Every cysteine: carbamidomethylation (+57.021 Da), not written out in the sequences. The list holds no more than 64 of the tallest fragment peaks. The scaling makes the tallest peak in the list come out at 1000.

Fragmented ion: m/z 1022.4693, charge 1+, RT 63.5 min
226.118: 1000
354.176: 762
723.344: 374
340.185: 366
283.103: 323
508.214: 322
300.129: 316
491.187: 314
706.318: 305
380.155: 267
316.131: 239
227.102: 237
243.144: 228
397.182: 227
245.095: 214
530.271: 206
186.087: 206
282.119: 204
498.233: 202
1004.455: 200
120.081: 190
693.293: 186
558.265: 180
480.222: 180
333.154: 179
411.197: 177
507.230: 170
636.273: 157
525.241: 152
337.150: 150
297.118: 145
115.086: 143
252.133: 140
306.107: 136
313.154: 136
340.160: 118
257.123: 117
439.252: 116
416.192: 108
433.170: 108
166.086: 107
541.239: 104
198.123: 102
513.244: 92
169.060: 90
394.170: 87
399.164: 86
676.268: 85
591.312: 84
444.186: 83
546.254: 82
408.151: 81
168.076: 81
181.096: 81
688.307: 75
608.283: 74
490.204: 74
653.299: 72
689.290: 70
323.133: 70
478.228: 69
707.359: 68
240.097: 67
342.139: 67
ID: QGNPQQGFF 99%
Calculated mass: 1021.4617 Da
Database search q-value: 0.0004
From protein: Mitochondrial inner membrane protease ATP23 homolog (ATP23, Q9Y6H3)
Residues the ladder does not order: Q1-G2
Peaks accounted for: 354.176 -> int PQQ, 723.344 -> y6, 508.214 -> b5-NH3, 300.129 -> b3, 706.318 -> y6-NH3, 380.155 -> b4-NH3, 397.182 -> b4, 186.087 -> b2, 498.233 -> y4, 1004.455 -> parent-H2O, 120.081 -> imm(F), 693.293 -> b7-NH3, 558.265 -> int PQQGF, 480.222 -> y4-H2O, 333.154 -> int QGF, 411.197 -> int PQQG, 507.230 -> b5-H2O, 636.273 -> b6-NH3, 525.241 -> b5, 313.154 -> y2, 340.160 -> int NPQ, 166.086 -> y1, 653.299 -> b6

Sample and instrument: Recorded for this sample: organism: Homo sapiens infected with Mycobacterium bovis BCG; strain: THP-1; material: macrophage-like cells (PMA-differentiated); treatment: infection with BCG-GFP; extract: HLA class I-bound peptides (W6/32 immunoprecipitation); fraction: pooled odd HPLC fractions. Proteolytic digestion was not part of the sample preparation. For these measurements the instrument was Orbitrap Fusion Lumos.